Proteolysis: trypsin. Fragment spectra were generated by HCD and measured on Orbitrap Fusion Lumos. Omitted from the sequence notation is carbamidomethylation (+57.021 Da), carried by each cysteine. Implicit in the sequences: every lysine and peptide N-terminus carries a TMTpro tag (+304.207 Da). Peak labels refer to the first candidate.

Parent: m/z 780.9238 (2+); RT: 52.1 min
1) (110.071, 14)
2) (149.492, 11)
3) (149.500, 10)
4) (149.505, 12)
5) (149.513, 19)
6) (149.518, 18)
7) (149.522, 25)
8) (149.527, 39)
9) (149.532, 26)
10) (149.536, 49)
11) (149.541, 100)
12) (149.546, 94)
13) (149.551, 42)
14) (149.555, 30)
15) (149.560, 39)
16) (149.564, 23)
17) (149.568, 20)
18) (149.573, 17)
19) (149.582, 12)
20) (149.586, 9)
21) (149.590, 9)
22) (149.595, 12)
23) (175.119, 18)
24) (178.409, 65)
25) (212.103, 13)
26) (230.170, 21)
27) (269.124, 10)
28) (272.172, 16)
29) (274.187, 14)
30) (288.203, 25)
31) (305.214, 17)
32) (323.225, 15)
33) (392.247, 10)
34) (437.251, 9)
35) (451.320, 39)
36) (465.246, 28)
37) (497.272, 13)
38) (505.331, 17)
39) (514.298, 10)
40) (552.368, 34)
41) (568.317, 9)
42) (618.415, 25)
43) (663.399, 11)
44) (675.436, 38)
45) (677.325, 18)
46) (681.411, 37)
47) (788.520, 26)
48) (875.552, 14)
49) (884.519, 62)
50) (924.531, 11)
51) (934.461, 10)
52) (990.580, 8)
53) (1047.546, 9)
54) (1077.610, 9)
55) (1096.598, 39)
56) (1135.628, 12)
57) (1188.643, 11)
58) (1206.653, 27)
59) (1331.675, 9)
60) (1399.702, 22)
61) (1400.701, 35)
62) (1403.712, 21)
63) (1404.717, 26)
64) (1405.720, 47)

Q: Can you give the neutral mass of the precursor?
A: Result 1559.833 Da; calc: (m/z − 1.00728) × 2.

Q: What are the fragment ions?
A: {"y8": 884.519, "y10": 1096.598, "b1": 465.246, "y2": 288.203, "y1": 175.119, "b3": 677.325, "intact tag": 305.214, "y4-NH3": 497.272, "y4": 514.298, "b6": 934.461, "b7": 1047.546, "a1": 437.251}

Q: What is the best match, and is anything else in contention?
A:
1. CPDGISIPELR: secure, 99%

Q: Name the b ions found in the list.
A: b1, b3, b6 and b7.

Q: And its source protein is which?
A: BTB/POZ domain-containing protein 10 (BTBD10, Q9BSF8), residues 239 to 249.

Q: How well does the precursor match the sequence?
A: Calculated m/z: 780.9224; error: +1.8 ppm.

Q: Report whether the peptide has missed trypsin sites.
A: No missed cleavages.